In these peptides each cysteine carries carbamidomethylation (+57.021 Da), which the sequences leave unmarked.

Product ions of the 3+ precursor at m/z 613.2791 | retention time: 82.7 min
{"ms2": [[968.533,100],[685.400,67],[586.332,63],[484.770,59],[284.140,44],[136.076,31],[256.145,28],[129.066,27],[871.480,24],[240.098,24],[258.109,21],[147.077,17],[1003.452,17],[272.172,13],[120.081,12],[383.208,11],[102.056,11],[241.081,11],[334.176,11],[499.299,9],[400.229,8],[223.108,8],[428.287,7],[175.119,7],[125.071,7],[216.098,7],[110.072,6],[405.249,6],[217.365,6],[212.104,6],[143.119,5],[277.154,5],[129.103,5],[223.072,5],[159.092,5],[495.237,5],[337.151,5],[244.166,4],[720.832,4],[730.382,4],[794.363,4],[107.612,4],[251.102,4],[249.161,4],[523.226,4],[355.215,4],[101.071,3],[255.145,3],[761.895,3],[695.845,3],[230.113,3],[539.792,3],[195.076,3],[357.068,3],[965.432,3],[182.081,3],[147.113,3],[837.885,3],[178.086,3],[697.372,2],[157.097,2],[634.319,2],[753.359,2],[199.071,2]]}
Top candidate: YSFGTAAHPMEQVEDR
Match probability: 0.90
Share of listed intensity explained: 14%; Bonds covered: 5 of 15; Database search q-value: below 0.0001; Protein: Ubiquitin carboxyl-terminal hydrolase 32 (USP32, Q8NFA0); Protein positions: 431-446; Species: Homo sapiens; Precursor neutral mass: 1836.815 Da
Fragment assignments:
mz,ion
175.119,y1
1003.452,y8
720.832,y13^2
794.363,y14^2
837.885,y15^2
251.102,b2
523.226,b10-18^2
223.108,a2
101.071,imm Q
102.056,imm E
110.072,imm H
120.081,imm F
136.076,imm Y
Probable second peptide in the scan: EQPWVSVQPR (2+), giving b2 258.109, y2 272.172, y3 400.229, y4 499.299, y5 586.332, y6 685.400, y7 871.480, y8 968.533

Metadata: Species of origin: Homo sapiens. Recorded for this sample: material: brain tissue; clinical group: idiopathic Parkinson's disease. Cleavage enzyme: trypsin. Run on Q Exactive HF, fragmented with HCD.